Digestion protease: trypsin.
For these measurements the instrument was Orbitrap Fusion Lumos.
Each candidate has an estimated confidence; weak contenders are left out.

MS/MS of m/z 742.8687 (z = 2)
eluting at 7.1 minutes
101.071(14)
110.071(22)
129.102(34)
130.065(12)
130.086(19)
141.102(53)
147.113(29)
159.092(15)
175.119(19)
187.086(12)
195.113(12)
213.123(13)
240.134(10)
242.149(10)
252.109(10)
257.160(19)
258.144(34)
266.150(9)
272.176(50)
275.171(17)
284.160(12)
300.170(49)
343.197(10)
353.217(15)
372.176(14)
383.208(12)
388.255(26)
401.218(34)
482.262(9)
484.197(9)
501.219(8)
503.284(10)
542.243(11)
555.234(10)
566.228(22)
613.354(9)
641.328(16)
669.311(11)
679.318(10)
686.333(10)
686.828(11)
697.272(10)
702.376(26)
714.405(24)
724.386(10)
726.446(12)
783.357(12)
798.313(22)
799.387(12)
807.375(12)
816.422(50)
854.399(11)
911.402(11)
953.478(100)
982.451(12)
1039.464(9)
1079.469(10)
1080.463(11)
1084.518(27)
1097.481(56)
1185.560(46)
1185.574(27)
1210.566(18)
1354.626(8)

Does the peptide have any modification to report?
No, nothing to report.

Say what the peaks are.
- 147.113: y(1) +K
- 275.171: y(2) +Q
- 388.255: y(3) +L
- 503.284: y(4) +D
- 702.376: y(6) +AQ
- 816.422: y(7) +N
- 953.478: y(8) +H
- 1084.518: y(9) +M
- 1185.574: y(10) +T
- 686.333: y(11)^2 +W
- 300.170: b(2) +LW
- 401.218: b(3) +T
- 669.311: b(5) +MH
- 783.357: b(6) +N
- 854.399: b(7) +A
- 982.451: b(8) +Q
- 1097.481: b(9) +D
- 1210.566: b(10) +L
- 129.102: y(1)-H2O
- 130.086: y(1)-NH3
- 257.160: y(2)-H2O
- 258.144: y(2)-NH3
- 799.387: y(7)-NH3
- 1354.626: y(11)-NH3
- 383.208: b(3)-H2O
- 1079.469: b(9)-H2O
- 1080.463: b(9)-NH3
- 272.176: a(2)
- 242.149: LQ internal
- 252.109: HN internal
- 484.197: TMHN internal
- 101.071: Imm-Q
- 110.071: Imm-H
- 159.092: Imm-W
- 686.828: y(11)^2 iso1

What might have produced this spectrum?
{"LWTMHNAQDLQK": "99%"}

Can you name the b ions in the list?
b2, b3, b5, b6, b7, b8, b9 and b10.

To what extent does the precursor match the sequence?
Error -0.9 ppm vs. calculated m/z 742.8694.

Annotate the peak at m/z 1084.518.
The peak at m/z 1084.518 comes from y(9), that is, the last 9 residues (MHNAQDLQK), charge 1+.